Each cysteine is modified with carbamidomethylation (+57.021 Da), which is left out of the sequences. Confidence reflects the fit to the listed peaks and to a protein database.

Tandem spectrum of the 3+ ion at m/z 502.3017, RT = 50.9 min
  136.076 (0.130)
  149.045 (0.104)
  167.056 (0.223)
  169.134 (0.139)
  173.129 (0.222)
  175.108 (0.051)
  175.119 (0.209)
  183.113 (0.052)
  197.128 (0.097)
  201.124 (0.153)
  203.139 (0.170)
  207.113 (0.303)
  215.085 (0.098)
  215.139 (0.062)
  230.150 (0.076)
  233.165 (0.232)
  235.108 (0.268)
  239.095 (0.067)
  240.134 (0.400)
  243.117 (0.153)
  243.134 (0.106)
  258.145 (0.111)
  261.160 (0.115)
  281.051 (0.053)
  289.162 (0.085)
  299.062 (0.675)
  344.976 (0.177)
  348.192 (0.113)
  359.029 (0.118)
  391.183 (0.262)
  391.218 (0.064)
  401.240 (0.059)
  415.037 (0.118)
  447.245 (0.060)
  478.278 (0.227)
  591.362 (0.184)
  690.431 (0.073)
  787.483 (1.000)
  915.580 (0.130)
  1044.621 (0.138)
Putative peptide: ISFLEKPVLGFVR
How sure: 99%
Mods: none
Formula: C73H117N17O17
Monoisotopic mass: 1503.8813 Da
Matched intensity: 35%
Protein: Anion exchange protein (SLC4A1, Q2Z1P9)
Taxon: Equus caballus
Order not shown by the fragments: I1-S2, G10-V12
Labelled peaks: y1 +R at 175.119; y4 +GFV at 478.278; y5 +L at 591.362; y6 +V at 690.431; y7 +P at 787.483; y8 +K at 915.580; y9 +E at 1044.621; b2 +IS at 201.124; b3 +F at 348.192; b2-H2O at 183.113; a2 at 173.129

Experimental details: The sample under study is from Equus caballus. Sample conditions: material: synovial fluid; health: osteoarthritis; extract: ProteoMiner low-abundance protein enrichment, on-bead tryptic digest. The enzyme used for digestion was trypsin. Instrument of acquisition: Q Exactive.